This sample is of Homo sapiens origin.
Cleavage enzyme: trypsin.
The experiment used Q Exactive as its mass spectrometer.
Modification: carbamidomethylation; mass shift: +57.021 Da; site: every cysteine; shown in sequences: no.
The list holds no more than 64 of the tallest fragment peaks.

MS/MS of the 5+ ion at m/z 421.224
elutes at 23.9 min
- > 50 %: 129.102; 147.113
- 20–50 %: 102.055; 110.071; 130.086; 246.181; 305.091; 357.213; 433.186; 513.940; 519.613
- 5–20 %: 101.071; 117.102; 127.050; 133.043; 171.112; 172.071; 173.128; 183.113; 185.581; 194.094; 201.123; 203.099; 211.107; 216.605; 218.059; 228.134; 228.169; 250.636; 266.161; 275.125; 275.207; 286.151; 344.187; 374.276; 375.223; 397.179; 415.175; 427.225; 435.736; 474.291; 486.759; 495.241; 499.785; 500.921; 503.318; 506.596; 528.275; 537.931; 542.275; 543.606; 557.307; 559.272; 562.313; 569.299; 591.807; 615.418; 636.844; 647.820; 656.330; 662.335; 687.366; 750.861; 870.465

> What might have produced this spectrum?
KCGSLGNIHHKPGGGQVEVK (confidence 99%)

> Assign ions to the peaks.
ion	m/z
y1	147.113
y2	246.181
y3	375.223
y4	474.291
y9	870.465
y9++	435.736
y10++	499.785
y12++	636.844
y15+++	519.613
y16+++	557.307
b4	433.186
b15+++	500.921
b16+++	543.606
y1-H2O	129.102
y1-NH3	130.086
y2-H2O	228.169
y3-H2O	357.213
y9-NH3++	427.225
b4-H2O	415.175
internal LG	171.112
internal GN	172.071
internal SL-CO	173.128
internal SL-H2O	183.113
internal SL	201.123
internal CG	218.059
internal NI	228.134
internal HK	266.161
internal HH	275.125
internal CGS	305.091
internal PGGGQ	397.179
imm. Q	101.071
imm. E	102.055
imm. H	110.071
imm. C(cam)	133.043

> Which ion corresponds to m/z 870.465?
The annotation at m/z 870.465 is y9, which stands for the last 9 residues (PGGGQVEVK), charge 1+.

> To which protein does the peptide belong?
Microtubule-associated protein tau (MAPT, P10636), residues 638 to 657.